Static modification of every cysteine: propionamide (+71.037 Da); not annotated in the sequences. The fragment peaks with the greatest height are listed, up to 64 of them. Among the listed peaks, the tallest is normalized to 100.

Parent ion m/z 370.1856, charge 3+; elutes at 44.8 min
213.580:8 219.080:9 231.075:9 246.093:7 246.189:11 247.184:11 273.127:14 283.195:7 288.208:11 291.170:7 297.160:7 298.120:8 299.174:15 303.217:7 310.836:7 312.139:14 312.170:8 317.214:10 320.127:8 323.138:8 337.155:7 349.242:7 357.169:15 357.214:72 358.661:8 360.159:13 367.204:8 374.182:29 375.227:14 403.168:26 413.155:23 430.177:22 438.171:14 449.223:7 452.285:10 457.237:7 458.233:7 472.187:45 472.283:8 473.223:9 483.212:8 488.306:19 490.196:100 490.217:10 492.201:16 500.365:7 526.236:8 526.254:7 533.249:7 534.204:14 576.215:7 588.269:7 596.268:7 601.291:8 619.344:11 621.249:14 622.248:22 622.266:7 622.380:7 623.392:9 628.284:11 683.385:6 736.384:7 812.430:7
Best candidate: DMKDMLEVK
Confidence: fairly high
Modified residues: none | Molecular formula: C46H81N11O16S2 | Calculated mass: 1107.5304 Da | Bonds covered: 3 of 8 | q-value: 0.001 | From protein: ERC protein 2 (ERC2, O15083) | Position in protein: 529-537 | Taxon: Homo sapiens | Order not shown by the fragments: D1-D4, E7-K9
Annotation: b4 490.196, y3-18 357.214, b4-18 472.187, y4 488.306, y3 375.227, b5 621.249, int(DML) 360.159, y5 619.344, a2 219.080, b6-18^2 358.661

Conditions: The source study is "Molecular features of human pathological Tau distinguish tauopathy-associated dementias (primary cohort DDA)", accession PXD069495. Species of origin: Homo sapiens. Conditions of this sample: material: cerebral cortex; clinical group: Alzheimer disease; extract: sarkosyl-insoluble fraction. Digestion: trypsin. Data were collected on timsTOF Pro.